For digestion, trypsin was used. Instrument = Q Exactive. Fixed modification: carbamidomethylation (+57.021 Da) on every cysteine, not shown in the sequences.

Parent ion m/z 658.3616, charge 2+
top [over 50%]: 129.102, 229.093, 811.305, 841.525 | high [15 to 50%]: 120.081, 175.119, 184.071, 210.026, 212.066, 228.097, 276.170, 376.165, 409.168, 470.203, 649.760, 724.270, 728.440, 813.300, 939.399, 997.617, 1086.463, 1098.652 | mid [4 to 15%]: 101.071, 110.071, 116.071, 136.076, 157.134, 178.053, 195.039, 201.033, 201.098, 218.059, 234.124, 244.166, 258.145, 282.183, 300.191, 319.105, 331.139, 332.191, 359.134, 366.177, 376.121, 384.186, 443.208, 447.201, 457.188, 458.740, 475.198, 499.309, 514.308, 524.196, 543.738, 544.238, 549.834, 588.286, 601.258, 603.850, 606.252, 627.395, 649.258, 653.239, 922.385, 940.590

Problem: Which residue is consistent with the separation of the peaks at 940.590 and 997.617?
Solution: With a residue mass of 57.021, glycine (G) matches the gap of 57.027.

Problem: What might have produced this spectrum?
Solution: GCTGVITLNRPK - confident

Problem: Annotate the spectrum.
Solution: 129.102 (y(1)-H2O); 218.059 (b(2)); 244.166 (y(2)); 258.145 (internal TGV); 319.105 (b(3)); 447.201 (a(5)); 457.188 (b(5)-H2O); 475.198 (b(5)); 499.309 (y(9)^2+); 514.308 (y(4)); 549.834 (y(10)^2+); 588.286 (b(6)); 627.395 (y(5)); 728.440 (y(6)); 841.525 (y(7)); 940.590 (y(8)); 997.617 (y(9)); 1098.652 (y(10))

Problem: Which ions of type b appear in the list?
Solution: b2, b3, b5 and b6.

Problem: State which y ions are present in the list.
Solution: y2, y4, y5, y6, y7, y8, y9 and y10.

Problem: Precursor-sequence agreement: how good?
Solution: The computed m/z is 658.3612; the error is therefore +0.6 ppm.

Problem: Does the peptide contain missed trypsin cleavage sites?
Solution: The peptide contains none.